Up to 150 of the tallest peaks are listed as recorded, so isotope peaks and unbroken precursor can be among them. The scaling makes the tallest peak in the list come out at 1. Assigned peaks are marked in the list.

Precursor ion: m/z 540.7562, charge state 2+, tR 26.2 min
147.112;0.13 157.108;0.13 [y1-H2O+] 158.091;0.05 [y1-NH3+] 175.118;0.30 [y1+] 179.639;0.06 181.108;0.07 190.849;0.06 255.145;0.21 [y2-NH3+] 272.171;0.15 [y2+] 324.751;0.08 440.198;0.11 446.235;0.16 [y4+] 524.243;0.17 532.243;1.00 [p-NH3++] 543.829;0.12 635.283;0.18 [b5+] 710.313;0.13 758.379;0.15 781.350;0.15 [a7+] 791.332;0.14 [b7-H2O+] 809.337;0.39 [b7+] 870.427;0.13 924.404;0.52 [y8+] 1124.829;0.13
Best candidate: RYEGESSPR (confident)
Share of listed intensity explained: 72% | Bond coverage: 4 of 8 | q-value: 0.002 | Precursor neutral mass: 1079.498 Da | Stretches of unproven order: Y2-E5

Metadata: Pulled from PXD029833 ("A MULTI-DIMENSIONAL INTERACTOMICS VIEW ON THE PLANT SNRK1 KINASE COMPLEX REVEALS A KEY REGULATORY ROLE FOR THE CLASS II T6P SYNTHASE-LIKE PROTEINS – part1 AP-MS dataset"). Sample species: Arabidopsis thaliana. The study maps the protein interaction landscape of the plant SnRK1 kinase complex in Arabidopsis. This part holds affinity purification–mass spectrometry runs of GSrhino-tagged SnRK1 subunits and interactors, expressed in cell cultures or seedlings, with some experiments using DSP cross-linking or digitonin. Protein digestion was performed with trypsin.